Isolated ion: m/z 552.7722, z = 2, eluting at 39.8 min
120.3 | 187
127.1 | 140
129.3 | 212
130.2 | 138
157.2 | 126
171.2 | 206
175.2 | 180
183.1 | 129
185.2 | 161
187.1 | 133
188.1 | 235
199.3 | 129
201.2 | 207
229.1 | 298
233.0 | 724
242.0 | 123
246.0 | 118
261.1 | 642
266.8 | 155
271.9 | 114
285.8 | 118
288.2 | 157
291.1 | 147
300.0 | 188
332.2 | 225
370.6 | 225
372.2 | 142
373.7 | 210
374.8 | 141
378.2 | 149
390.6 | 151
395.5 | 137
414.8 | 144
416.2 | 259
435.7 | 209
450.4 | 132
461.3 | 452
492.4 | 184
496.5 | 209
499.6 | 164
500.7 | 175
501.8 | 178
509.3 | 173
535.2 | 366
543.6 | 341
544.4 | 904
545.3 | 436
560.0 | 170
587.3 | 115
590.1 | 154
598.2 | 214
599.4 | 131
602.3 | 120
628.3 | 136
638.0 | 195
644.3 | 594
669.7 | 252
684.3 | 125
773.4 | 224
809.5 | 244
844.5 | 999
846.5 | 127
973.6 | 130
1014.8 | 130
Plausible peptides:
#1 MEAEVEGLAR	high
Modified residues: none; Elemental formula: C45H77N13O17S; Calculated monoisotopic mass: 1103.5281 Da; Error: +1.6 ppm; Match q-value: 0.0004; Organism: Methylorubrum extorquens; Measured neutral mass: 1103.530 Da
Fragment matches:
157.2,y1-H2O
175.2,y1
229.1,y2-NH3
233.0,a2
246.0,y2
261.1,b2
332.2,b3
416.2,y4
461.3,b4
543.6,prec-H2O^2+
545.3,y5
644.3,y6
773.4,y7
844.5,y8
973.6,y9

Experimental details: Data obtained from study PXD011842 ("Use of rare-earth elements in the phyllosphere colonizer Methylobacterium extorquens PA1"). The sample is from Methylorubrum extorquens PA1. Sample conditions: strain: PA1; material: bacterial cells; setting: in planta (Arabidopsis thaliana phyllosphere). Peptides were generated by digestion with trypsin. Setup: Orbitrap Fusion, HCD. Low-resolution MS/MS; allow 0.5 m/z on fragment masses.